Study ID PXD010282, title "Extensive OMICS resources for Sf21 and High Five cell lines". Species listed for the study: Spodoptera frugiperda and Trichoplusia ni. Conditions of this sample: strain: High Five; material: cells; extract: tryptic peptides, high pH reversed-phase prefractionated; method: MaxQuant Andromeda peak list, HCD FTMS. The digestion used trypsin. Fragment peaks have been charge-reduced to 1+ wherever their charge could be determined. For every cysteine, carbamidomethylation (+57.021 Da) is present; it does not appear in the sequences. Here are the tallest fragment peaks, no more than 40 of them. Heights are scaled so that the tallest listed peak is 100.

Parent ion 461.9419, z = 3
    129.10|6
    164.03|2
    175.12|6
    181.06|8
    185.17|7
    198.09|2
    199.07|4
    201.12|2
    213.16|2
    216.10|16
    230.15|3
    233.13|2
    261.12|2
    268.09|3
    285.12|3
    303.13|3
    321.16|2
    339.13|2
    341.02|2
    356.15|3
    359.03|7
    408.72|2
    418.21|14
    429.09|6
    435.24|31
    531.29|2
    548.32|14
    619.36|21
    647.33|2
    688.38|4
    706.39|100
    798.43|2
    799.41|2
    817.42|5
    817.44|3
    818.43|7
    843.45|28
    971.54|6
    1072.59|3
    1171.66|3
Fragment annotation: {"y1": 175.12, "y5": 647.33, "y7": 843.45, "y8": 971.54, "y9": 1072.59, "y10": 1171.66, "b2": 213.16, "a2": 185.17}
Candidates, best first: {"VIVTKPVQGTWR": "near certain"}
Molecular formula: C64H106N18O16
Calculated monoisotopic mass: 1382.8034 Da
Share of listed intensity explained: 17%
Backbone bonds with an ion: 6 of 11
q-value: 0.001
Precursor neutral mass: 1382.804 Da
Order not shown by the fragments: V1-I2, P6-V7, Q8-W11